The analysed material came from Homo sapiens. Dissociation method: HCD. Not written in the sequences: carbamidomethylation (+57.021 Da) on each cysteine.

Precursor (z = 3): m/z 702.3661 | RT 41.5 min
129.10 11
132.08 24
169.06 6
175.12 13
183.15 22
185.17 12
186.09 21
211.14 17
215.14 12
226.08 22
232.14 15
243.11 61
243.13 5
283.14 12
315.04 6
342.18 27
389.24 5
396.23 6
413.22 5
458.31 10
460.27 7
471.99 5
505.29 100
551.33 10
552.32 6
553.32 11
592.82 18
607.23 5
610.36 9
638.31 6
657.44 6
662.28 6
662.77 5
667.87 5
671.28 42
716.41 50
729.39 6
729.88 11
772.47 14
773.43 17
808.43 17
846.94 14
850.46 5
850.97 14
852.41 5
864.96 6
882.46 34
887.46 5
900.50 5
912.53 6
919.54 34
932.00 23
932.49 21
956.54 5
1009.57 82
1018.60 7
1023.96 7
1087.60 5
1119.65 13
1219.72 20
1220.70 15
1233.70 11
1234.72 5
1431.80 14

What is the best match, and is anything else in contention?
NQVAM[Oxidation]NPTNTVFDAKRLIG (99%)

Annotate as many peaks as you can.
226.08 -> b2-NH3 | 243.11 -> b2 | 342.18 -> b3 | 413.22 -> b4 | 458.31 -> y4 | 460.27 -> y8++ | 551.33 -> y10-H2O++ | 657.44 -> y6 | 667.87 -> y12++ | 716.41 -> y13++ | 772.47 -> y7 | 773.43 -> y14++ | 846.94 -> y15++ | 882.46 -> y16++ | 919.54 -> y8 | 932.00 -> y17++ | 1018.60 -> y9 | 1119.65 -> y10 | 1233.70 -> y11 | 1431.80 -> y13

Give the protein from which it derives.
Heat shock cognate 71 kDa protein (HSPA8, P11142), residues 57 to 75.

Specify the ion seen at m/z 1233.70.
Ion y11 is the peak at m/z 1233.70: the last 11 residues (NTVFDAKRLIG), charge 1+.

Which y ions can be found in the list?
y4, y6, y7, y8, y9, y10, y11, y12, y13, y14, y15, y16 and y17.